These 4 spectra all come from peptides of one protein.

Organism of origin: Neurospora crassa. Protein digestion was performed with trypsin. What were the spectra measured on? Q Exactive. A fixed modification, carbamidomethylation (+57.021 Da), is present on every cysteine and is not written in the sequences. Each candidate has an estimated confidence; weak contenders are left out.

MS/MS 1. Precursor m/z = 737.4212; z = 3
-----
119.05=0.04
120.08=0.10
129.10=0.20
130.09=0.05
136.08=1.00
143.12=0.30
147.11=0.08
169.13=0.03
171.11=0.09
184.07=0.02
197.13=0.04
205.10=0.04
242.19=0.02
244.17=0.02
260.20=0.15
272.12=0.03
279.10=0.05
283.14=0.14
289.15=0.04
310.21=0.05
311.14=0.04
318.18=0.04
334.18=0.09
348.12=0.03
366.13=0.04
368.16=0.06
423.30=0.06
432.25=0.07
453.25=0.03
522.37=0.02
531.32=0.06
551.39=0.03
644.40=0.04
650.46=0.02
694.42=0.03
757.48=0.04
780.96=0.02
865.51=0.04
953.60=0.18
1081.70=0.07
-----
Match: GLYFGLYDSIKPVLLVGDLK
Probability: 99%
Labelled peaks:
| m/z | ion |
|---|---|
| 120.08 | imm F |
| 129.10 | y1-H2O |
| 130.09 | y1-NH3 |
| 136.08 | imm Y |
| 143.12 | a2 |
| 147.11 | y1 |
| 169.13 | int PV-CO |
| 171.11 | b2 |
| 197.13 | int PV |
| 205.10 | int FG |
| 242.19 | y2-H2O |
| 260.20 | y2 |
| 272.12 | int VGD |
| 279.10 | int YD |
| 283.14 | int YF-CO |
| 310.21 | int PVL |
| 311.14 | int YF |
| 318.18 | int FGL |
| 334.18 | b3 |
| 348.12 | int YDS-H2O |
| 366.13 | int YDS |
| 368.16 | int YFG |
| 423.30 | int PVLL |
| 432.25 | y4 |
| 522.37 | int PVLLV |
| 531.32 | y5 |
| 644.40 | y6 |
| 757.48 | y7 |
| 865.51 | y16^2+ |
| 953.60 | y9 |
| 1081.70 | y10 |

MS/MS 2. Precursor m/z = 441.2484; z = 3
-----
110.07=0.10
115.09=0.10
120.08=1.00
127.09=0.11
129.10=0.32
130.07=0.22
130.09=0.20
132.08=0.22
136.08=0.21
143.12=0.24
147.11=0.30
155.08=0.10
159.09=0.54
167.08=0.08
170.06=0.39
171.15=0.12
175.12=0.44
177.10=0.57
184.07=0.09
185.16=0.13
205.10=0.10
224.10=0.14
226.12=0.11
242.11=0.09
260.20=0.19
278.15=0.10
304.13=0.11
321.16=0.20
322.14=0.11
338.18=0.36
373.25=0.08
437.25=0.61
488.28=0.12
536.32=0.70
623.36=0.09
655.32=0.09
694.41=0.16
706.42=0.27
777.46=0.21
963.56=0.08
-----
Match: GFGPSVAGIVVYR
Probability: 99%
Labelled peaks:
| m/z | ion |
|---|---|
| 120.08 | imm F |
| 127.09 | int GP-CO |
| 136.08 | imm Y |
| 155.08 | int GP |
| 175.12 | y1 |
| 177.10 | a2 |
| 205.10 | b2 |
| 224.10 | int GPS-H2O |
| 242.11 | int GPS |
| 321.16 | y2-NH3 |
| 338.18 | y2 |
| 437.25 | y3 |
| 536.32 | y4 |
| 655.32 | b8-H2O |
| 706.42 | y6 |
| 777.46 | y7 |
| 963.56 | y9 |

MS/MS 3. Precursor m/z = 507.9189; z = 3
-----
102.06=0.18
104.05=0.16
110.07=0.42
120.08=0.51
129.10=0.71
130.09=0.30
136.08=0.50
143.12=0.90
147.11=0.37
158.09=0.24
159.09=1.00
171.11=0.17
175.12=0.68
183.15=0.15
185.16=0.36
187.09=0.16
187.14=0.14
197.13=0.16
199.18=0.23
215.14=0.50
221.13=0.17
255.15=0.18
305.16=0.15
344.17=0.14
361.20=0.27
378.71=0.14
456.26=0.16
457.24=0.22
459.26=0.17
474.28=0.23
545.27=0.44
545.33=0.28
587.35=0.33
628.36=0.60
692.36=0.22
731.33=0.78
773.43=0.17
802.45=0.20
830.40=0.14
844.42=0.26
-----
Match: RTTADEGVM[Oxidation]ALWR
Probability: 99%
Labelled peaks:
| m/z | ion |
|---|---|
| 102.06 | imm E |
| 104.05 | imm M |
| 158.09 | y1-NH3 |
| 159.09 | imm W |
| 175.12 | y1 |
| 344.17 | y2-NH3 |
| 361.20 | y2 |
| 474.28 | y3 |
| 545.27 | b5 |
| 628.36 | y5-CH4SO |
| 692.36 | y5 |
| 731.33 | b7 |
| 830.40 | b8 |

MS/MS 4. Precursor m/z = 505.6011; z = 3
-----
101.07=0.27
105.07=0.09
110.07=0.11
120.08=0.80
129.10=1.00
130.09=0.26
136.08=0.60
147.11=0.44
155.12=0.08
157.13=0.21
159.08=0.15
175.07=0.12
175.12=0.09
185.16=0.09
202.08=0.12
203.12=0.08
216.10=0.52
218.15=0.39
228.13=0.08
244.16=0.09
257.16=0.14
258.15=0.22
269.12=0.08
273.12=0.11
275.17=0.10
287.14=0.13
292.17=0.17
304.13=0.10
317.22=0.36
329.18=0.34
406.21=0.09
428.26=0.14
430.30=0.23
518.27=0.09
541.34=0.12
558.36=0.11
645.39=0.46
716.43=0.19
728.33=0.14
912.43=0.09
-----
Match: YKSSFDAASQIVAK
Probability: 99%
Labelled peaks:
| m/z | ion |
|---|---|
| 101.07 | imm Q |
| 120.08 | imm F |
| 129.10 | y1-H2O |
| 130.09 | y1-NH3 |
| 136.08 | imm Y |
| 147.11 | y1 |
| 159.08 | int AS |
| 175.07 | int SS |
| 216.10 | int SQ |
| 218.15 | y2 |
| 269.12 | int ASQ-H2O |
| 287.14 | int ASQ |
| 292.17 | b2 |
| 317.22 | y3 |
| 329.18 | int SQI |
| 430.30 | y4 |
| 541.34 | y5-NH3 |
| 558.36 | y5 |
| 645.39 | y6 |
| 716.43 | y7 |
| 728.33 | b6 |

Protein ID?
ADP,ATP carrier protein (aac, P02723).

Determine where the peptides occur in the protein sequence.
RTTADEGVMALWR (66-78), GFGPSVAGIVVYR (183-195), GLYFGLYDSIKPVLLVGDLK (196-215), YKSSFDAASQIVAK (256-269).

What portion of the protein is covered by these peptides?
Covered residues: 60/313 (19%).